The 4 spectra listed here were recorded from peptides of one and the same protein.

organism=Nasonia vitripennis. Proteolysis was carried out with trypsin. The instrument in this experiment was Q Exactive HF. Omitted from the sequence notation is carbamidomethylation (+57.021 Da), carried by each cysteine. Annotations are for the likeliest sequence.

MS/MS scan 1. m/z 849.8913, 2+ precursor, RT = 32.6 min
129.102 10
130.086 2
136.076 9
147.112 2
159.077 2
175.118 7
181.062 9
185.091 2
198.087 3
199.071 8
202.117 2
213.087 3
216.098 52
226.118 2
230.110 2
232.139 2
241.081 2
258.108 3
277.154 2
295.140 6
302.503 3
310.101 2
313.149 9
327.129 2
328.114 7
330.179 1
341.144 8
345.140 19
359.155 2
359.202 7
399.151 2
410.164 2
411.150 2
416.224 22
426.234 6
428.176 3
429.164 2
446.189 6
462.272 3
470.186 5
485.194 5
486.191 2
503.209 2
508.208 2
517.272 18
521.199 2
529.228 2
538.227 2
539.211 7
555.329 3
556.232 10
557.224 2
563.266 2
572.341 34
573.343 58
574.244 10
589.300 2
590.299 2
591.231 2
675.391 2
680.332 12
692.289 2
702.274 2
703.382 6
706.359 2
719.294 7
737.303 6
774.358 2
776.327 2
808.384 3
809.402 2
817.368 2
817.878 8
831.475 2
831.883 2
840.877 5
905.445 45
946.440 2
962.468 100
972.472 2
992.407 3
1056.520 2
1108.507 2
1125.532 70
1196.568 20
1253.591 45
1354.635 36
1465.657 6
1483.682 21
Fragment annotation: Imm-Y 136.076 | internal TG 159.077 | y1 175.118 | internal PS 185.091 | b2-H2O 198.087 | b2-NH3 199.071 | b2 216.098 | internal PQ 226.118 | internal QE 258.108 | b3-H2O 327.129 | b3-NH3 328.114 | internal QET-H2O 341.144 | b3 345.140 | internal QET 359.155 | y3 359.202 | y4 416.224 | b4-H2O 428.176 | b4-NH3 429.164 | b4 446.189 | b5-H2O 485.194 | b5 503.209 | y5 517.272 | b6-H2O 556.232 | b6-NH3 557.224 | y10²⁺ 563.266 | b6 574.244 | y6 680.332 | b7-H2O 719.294 | b7 737.303 | b8-H2O 776.327 | precursor-H2O²⁺ 840.877 | y8 905.445 | y9 962.468 | y10-NH3 1108.507 | y10 1125.532 | y11 1196.568 | y12 1253.591 | y13 1354.635 | y14-H2O 1465.657 | y14 1483.682
Best hit: SQETGAYGPQYTGPSR
Assignment confidence: confident, 99%
Competing matches: n/a

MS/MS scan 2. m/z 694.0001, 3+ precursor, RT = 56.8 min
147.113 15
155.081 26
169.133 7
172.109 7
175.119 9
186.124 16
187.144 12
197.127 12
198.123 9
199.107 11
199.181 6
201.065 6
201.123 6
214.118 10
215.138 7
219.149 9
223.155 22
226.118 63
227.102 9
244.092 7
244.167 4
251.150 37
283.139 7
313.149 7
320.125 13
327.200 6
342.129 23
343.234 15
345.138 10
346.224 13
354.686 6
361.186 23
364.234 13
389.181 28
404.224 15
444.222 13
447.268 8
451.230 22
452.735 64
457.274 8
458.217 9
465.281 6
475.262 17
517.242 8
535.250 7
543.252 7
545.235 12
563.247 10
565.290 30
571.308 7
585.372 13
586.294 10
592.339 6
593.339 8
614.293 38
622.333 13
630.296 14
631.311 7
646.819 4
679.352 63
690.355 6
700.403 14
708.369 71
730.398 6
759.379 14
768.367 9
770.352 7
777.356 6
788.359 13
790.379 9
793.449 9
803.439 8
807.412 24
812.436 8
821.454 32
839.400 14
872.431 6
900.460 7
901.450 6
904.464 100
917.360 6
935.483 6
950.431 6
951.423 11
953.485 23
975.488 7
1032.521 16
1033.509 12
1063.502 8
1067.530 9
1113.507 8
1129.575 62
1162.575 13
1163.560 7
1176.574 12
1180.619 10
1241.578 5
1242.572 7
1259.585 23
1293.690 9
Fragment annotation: y1 175.119 | internal PGA 226.118 | internal PQG 283.139 | b3-H2O 320.125 | internal YPGA 389.181 | y4 404.224 | y9-NH3²⁺ 444.222 | internal PGAPQ 451.230 | y9²⁺ 452.735 | y5 475.262 | a6 535.250 | internal PGAYPG 543.252 | b6-H2O 545.235 | b6 563.247 | y12²⁺ 565.290 | y6 622.333 | y13²⁺ 646.819 | y7 679.352 | y16²⁺ 759.379 | b9-H2O 770.352 | b9 788.359 | y8-NH3 790.379 | y8 807.412 | y9 904.464 | b10 951.423 | y11 1032.521 | y12 1129.575
Best hit: SSYPGAPGAYPGAPQGFAGTAR
Assignment confidence: confident, 99%
Competing matches: n/a

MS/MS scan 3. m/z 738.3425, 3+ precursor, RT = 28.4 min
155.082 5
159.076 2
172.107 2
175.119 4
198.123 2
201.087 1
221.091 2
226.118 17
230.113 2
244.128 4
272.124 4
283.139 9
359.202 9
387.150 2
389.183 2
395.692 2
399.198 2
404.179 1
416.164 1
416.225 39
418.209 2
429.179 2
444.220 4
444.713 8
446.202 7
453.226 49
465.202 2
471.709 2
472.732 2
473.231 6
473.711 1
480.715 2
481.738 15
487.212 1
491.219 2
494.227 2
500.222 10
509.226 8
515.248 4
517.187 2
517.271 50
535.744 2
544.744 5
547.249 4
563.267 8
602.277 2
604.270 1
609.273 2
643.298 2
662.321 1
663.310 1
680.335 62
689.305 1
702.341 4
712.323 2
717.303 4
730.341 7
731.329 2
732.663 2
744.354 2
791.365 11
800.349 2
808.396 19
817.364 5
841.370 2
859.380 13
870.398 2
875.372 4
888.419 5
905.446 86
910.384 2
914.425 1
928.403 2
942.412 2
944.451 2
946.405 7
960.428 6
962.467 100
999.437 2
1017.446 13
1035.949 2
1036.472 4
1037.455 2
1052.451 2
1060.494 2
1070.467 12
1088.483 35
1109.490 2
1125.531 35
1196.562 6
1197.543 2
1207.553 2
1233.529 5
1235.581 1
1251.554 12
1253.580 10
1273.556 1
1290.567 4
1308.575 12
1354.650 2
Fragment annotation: internal GP 155.082 | internal TG 159.076 | y1 175.119 | internal PQ-CO 198.123 | internal AE 201.087 | internal YG 221.091 | internal PQ 226.118 | internal TGA 230.113 | a3 244.128 | b3 272.124 | internal GPQ 283.139 | y3 359.202 | b4 387.150 | internal PQY 389.183 | y7-H2O²⁺ 395.692 | y4-NH3 399.198 | y4 416.225 | y8-H2O²⁺ 444.220 | y8-NH3²⁺ 444.713 | internal YGPQ 446.202 | y8²⁺ 453.226 | b9-H2O²⁺ 471.709 | y9-H2O²⁺ 472.732 | y9-NH3²⁺ 473.231 | b9²⁺ 480.715 | y9²⁺ 481.738 | b10-H2O²⁺ 500.222 | b10²⁺ 509.226 | b5 515.248 | y5 517.271 | b11-H2O²⁺ 535.744 | b11²⁺ 544.744 | internal PQYTG 547.249 | y10²⁺ 563.267 | b6 602.277 | y6-H2O 662.321 | y6-NH3 663.310 | y6 680.335 | a7 702.341 | b7-H2O 712.323 | b7 730.341 | precursor-NH3³⁺ 732.663 | y7-NH3 791.365 | y7 808.396 | b8-H2O 841.370 | b8 859.380 | y8-NH3 888.419 | y8 905.446 | b9-H2O 942.412 | y9-H2O 944.451 | b9 960.428 | y9 962.467 | b10-H2O 999.437 | b10 1017.446 | a11 1060.494 | b11-H2O 1070.467 | b11 1088.483 | y10 1125.531 | y11 1196.562 | b12-H2O 1233.529 | y12-H2O 1235.581 | b12 1251.554 | y12 1253.580 | b13-H2O 1290.567 | b13 1308.575 | y13 1354.650
Best hit: AAEDKSQETGAYGPQYTGPSR
Assignment confidence: confident, 99%
Competing matches: n/a

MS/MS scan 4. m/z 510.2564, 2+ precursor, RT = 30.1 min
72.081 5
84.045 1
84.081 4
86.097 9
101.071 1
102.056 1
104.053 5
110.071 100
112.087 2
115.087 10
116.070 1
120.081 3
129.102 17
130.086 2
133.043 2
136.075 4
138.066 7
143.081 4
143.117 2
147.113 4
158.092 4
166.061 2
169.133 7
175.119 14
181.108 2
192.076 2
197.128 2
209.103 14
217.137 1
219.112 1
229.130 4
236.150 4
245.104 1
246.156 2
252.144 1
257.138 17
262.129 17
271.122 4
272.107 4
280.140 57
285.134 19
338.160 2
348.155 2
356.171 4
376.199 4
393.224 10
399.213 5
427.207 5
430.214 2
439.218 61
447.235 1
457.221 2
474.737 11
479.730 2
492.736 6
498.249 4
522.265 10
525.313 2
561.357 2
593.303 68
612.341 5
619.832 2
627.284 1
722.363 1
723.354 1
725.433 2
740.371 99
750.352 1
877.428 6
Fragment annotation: Imm-E-H2O 84.045 | Imm-E 102.056 | Imm-H 110.071 | Imm-R-NH3 112.087 | a2 115.087 | Imm-F 120.081 | b2 143.081 | y1-NH3 158.092 | y1 175.119 | internal AH-CO 181.108 | internal AH 209.103 | internal FA 219.112 | y2-NH3 229.130 | y2 246.156 | a3 252.144 | internal HF-CO 257.138 | b3-H2O 262.129 | b3 280.140 | internal HF 285.134 | internal FAE 348.155 | internal AHF 356.171 | y3-NH3 376.199 | y3 393.224 | a4 399.213 | b4 427.207 | y7-H2O²⁺ 430.214 | y7²⁺ 439.218 | y8²⁺ 474.737 | b5 498.249 | y4 522.265 | y5 593.303 | b6 627.284 | y6-H2O 722.363 | y6 740.371 | y7 877.428
Best hit: AAHFAEFAR
Assignment confidence: confident, 99%
Competing matches: n/a

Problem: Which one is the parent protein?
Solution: Uncharacterized protein (100118785, A0A7M7G1N3).

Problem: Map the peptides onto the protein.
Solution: AAHFAEFAR (55-63), AAEDKSQETGAYGPQYTGPSR (68-88), SQETGAYGPQYTGPSR (73-88), SSYPGAPGAYPGAPQGFAGTAR (227-248).

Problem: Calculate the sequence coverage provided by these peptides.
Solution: The peptides cover 52 of the 277 residues, i.e. 19%.